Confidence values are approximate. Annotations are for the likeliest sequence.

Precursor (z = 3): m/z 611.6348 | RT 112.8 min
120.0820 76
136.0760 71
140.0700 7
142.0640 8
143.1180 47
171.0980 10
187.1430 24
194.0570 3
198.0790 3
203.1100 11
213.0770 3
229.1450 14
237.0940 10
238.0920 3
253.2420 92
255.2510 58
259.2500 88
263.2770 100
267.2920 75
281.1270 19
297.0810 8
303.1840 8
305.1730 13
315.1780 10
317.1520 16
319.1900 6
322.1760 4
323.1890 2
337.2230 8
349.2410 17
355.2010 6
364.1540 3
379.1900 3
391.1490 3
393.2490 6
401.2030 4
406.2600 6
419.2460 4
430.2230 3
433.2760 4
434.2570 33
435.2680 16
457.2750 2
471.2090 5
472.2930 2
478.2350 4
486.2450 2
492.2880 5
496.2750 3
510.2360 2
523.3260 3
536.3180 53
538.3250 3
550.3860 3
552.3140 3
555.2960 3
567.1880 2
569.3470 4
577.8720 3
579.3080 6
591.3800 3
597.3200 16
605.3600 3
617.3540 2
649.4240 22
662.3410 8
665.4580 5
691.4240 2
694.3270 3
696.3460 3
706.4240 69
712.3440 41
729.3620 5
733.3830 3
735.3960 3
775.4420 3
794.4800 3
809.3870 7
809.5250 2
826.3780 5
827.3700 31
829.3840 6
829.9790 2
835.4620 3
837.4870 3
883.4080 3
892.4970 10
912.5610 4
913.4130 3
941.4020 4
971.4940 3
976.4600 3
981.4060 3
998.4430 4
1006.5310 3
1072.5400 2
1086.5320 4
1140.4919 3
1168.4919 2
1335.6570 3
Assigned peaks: 435.27 [y3 +LFR], 536.32 [y4 +T], 706.42 [y6 +GI], 835.46 [y7 +E], 892.50 [y8 +G], 1006.53 [y9 +N], 434.26 [b1 +[TMTpro]-E], 597.32 [b2 +Y], 712.34 [b3 +D], 827.37 [b4 +D], 941.40 [b5 +N], 998.44 [b6 +G], 579.31 [b2-H2O], 694.33 [b3-H2O], 981.41 [b6-NH3], 406.26 [a1], 401.20 [int EGIT], 120.08 [immonium F], 136.08 [immonium Y]
Peptide matches:
  [TMTpro]-EYDDNGEGITLFR	almost certain, 99%
Mods: a TMTpro tag on the N-terminus
Chemical formula: C74[13C]7H122N18[15N]2O28
Error: -4.8 ppm
Matched intensity: 34%
Bond coverage: 9 of 12
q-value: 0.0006
Stretches of unproven order: G8-I9, L11-R13

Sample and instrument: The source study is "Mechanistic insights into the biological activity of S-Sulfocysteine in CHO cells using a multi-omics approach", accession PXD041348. Biological source: Cricetulus griseus. Experimental condition: run type: fraction series; strain: CHO-K1 GS; material: cells; extract: tryptic peptides, high pH reversed-phase fraction; fraction: fraction 1. The proteins had been digested by trypsin. Instrument of acquisition: timsTOF Pro.